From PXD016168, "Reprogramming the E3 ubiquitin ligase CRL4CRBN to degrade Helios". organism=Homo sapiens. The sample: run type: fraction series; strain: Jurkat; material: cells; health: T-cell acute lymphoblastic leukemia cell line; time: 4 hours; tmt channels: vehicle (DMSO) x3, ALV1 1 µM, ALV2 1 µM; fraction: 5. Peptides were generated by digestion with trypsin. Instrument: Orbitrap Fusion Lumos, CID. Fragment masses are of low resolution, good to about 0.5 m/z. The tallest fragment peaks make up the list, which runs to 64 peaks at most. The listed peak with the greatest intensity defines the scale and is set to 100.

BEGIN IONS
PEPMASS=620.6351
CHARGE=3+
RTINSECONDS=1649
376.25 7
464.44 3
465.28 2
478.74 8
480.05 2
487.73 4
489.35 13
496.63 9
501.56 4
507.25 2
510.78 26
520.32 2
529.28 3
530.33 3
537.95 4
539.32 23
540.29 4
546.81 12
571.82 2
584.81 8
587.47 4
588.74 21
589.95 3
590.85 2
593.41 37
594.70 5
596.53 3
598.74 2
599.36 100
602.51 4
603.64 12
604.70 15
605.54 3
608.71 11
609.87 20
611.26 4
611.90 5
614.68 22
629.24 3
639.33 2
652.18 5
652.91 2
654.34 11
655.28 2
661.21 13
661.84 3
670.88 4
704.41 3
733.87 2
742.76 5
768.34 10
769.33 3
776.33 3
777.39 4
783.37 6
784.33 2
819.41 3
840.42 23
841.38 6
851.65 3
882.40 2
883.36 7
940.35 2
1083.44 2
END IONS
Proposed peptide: (+229.16)-YM(+15.99)VEN(+0.98)HGEDYK(+229.16) (almost certain)
Modified residues: a TMT 6/10/11-plex tag on the N-terminus, oxidation on M2, deamidation on N5 and a TMT 6/10/11-plex tag on K11
Precursor error: +1.2 ppm
Share of listed intensity explained: 38%
Bonds covered: 8 of 10
Precursor neutral mass: 1858.883 Da
Order not shown by the fragments: Y1-V3
Peak assignments: {"510.78": "b6++", "840.42": "y5", "539.32": "y2", "614.68": "precursor-H2O+++", "661.21": "b9++ or y9++", "489.35": "y6++", "546.81": "y7++", "603.64": "b8++", "654.34": "y3", "768.34": "b4", "883.36": "b5", "376.25": "y1", "783.37": "y4", "841.38": "y5 isotope", "742.76": "b10++", "769.33": "b4 isotope", "639.33": "b3", "784.33": "y4 isotope", "655.28": "y3 isotope"}